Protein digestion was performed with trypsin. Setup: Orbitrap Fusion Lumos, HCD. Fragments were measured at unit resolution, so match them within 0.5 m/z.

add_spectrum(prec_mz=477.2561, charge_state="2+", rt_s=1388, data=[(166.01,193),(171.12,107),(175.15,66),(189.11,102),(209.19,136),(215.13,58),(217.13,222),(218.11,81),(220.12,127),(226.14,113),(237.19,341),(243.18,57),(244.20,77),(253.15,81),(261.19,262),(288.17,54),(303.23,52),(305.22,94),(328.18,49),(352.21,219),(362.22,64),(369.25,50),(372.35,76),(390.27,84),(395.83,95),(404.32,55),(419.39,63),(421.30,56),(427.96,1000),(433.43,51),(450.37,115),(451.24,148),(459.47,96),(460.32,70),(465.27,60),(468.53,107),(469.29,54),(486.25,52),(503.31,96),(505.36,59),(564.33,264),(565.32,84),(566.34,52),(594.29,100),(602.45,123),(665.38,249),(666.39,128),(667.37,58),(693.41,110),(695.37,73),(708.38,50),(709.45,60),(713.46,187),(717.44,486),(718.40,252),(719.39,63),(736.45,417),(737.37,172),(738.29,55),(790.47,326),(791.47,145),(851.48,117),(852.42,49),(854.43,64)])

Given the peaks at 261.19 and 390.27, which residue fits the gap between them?
That is a gap of 129.08, so it matches glutamate (E) (residue mass 129.04).

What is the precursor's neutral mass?
The expression (m/z − 1.00728) × 2 evaluates to 952.498 Da.

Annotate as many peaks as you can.
a(2): 209.19
b(2): 237.19
y(2)-NH3: 244.20
y(2): 261.19
b(3): 352.21
y(3): 390.27
y(7)^2: 427.96
b(4): 451.24
p-H2O^2: 468.53
y(4)-NH3: 486.25
y(4): 503.31
b(5): 564.33
b(5) M+1: 565.32
y(5): 602.45
a(6): 665.38
b(6): 693.41
y(6): 717.44
y(6) M+1: 718.40
b(7)-NH3: 790.47
b(7)-NH3 M+1: 791.47
y(7): 854.43

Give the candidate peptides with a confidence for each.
{"VHDVLENK": "99%"}

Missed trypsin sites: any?
None present.

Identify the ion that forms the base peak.
At m/z 427.96 the ion is y(7)^2, which denotes the last 7 residues (HDVLENK), charge 2+.